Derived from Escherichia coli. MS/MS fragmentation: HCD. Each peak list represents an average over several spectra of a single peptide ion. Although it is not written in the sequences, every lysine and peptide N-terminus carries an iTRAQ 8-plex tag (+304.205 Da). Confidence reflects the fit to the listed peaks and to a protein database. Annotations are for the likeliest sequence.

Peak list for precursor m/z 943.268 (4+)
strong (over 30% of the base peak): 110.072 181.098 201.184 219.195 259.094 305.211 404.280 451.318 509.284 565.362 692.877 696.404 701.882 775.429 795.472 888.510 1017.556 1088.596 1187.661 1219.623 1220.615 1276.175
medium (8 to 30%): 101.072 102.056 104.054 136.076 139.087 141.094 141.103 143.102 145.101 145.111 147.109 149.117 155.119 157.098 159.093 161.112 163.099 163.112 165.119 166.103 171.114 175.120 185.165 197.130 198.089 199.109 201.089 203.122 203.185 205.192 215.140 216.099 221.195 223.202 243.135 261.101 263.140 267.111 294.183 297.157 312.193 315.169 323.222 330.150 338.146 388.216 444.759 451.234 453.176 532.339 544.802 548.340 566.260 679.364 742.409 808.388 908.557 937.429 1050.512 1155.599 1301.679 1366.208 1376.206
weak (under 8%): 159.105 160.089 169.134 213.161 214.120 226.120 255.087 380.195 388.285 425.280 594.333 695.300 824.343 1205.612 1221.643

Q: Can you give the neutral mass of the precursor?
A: 3769.043 Da, calculated as (m/z − 1.00728) × 4.

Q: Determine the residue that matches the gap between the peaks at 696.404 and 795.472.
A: Observed difference: 99.068. Matching residue: valine (V). Residue mass: 99.068.

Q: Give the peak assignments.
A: 101.07: imm(Q) | 102.06: imm(E) | 104.05: imm(M) | 110.07: imm(H) | 294.18: internal-IPT-H2O | 297.16: internal-VNT-H2O | 305.21: cleaved tag | 312.19: internal-IPT | 315.17: internal-VNT | 338.15: internal-AHE | 380.20: internal-HEI | 404.28: b1+ | 425.28: internal-IPTL | 451.23: internal-AHEI | 451.32: y1+ | 453.18: internal-DAHE | 532.34: b2+ | 548.34: y2-NH3+ | 565.36: y2+ | 696.40: y3+ | 775.43: b4+ | 795.47: y4+ | 888.51: b5+ | 908.56: y5+ | 1017.56: b6+ | 1088.60: b7+ | 1187.66: b8+ | 1219.62: b19++ | 1276.18: b20++ | 1366.21: b22-H2O++

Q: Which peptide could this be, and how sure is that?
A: VQENIEAVNTVLEEIDAHEIPTLLVMNK, probability 99%

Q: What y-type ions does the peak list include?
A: y1, y2, y3, y4 and y5.

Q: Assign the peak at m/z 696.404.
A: m/z 696.404, ion y3+, the last 3 residues (MNK), charge 1+.

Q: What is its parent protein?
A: GTPase HflX (hflX, P25519), residues 291 to 318.